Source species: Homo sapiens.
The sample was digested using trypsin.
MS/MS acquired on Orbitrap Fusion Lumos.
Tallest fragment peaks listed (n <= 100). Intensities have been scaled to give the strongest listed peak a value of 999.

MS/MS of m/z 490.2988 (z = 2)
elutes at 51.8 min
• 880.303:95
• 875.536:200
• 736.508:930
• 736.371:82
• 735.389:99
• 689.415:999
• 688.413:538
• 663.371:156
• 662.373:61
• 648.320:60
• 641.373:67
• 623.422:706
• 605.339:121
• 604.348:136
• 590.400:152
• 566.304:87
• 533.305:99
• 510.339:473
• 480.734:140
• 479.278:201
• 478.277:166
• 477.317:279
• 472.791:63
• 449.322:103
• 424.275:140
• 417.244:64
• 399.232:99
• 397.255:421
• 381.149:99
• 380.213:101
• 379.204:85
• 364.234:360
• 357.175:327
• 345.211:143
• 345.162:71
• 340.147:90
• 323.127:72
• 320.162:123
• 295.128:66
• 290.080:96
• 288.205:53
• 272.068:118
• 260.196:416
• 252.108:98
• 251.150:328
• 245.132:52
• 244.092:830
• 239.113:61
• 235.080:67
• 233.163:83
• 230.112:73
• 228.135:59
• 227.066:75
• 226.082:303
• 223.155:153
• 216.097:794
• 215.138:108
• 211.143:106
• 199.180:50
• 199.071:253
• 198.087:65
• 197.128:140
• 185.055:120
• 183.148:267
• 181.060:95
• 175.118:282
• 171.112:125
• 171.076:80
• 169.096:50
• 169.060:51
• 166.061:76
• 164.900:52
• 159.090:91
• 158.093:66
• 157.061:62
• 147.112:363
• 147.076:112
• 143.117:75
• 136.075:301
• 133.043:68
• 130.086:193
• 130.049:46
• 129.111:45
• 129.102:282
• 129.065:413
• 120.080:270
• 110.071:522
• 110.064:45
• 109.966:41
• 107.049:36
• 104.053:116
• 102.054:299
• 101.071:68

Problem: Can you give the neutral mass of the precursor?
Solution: The neutral mass is 978.583 Da, from (m/z − 1.00728) × 2.

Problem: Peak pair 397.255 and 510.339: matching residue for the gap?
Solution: The observed gap, 113.084, agrees with the residue mass of leucine or isoleucine (L/I), 113.084.

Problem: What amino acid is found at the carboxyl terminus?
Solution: K, that is, lysine.

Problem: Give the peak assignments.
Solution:
* 102.054 = imm(E)
* 110.071 = imm(H)
* 129.102 = y1-H2O
* 130.086 = y1-NH3
* 147.112 = y1
* 216.097 = a2
* 226.082 = b2-H2O
* 227.066 = b2-NH3
* 244.092 = b2
* 260.196 = y2
* 340.147 = b3-NH3
* 357.175 = b3
* 364.234 = LLH internal
* 397.255 = y3
* 417.244 = b7 2+
* 424.275 = y7-H2O 2+
* 477.317 = LLLH internal
* 510.339 = y4
* 623.422 = y5
* 736.508 = y6

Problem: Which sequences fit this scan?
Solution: NELLLHLK
Confidence: firm, 99%
Lower-ranked matches: -

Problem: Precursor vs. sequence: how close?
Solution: The deviation from the calculated m/z of 490.3004 is -3.2 ppm.